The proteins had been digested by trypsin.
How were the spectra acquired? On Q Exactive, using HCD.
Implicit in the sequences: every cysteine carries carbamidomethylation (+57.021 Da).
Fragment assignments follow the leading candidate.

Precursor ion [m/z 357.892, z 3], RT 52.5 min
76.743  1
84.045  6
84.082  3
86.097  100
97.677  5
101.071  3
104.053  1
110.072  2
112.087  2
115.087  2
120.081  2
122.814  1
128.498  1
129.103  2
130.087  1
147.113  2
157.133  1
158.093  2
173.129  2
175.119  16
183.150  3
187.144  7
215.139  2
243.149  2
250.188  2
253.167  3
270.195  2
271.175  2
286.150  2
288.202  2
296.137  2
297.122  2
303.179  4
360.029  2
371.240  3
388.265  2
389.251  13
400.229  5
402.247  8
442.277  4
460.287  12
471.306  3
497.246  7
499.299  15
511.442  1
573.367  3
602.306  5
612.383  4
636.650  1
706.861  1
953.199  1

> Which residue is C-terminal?
Arginine, R.

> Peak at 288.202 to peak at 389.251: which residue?
The spacing comes out at 101.049. That corresponds to threonine (T), residue mass 101.048.

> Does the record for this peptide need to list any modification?
No, there is none to report.

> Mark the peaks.
86.10 L/I immonium, 175.12 y1, 499.30 b4, 389.25 y3, 460.29 y4, 187.14 int. TL-CO, 84.05 Q-NH3 immonium, 442.28 y4-H2O, 612.38 b5, 253.17 b2-NH3, 471.31 a4, 573.37 y5, 101.07 Q immonium, 371.24 b3, 215.14 int. TL, 271.18 y2-NH3, 288.20 y2, 158.09 y1-NH3, 270.20 b2, 112.09 R-NH3 immonium

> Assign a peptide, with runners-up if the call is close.
IRTQIATLR
Probability correct: 0.99

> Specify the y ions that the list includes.
y1, y2, y3, y4 and y5.

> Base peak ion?
At m/z 86.097 the ion is L/I immonium, which denotes the immonium ion of leucine or isoleucine.

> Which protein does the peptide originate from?
Uncharacterized protein (LtaPh_3510000, A0A640KYG1, Leishmania tarentolae), residues 80 to 88.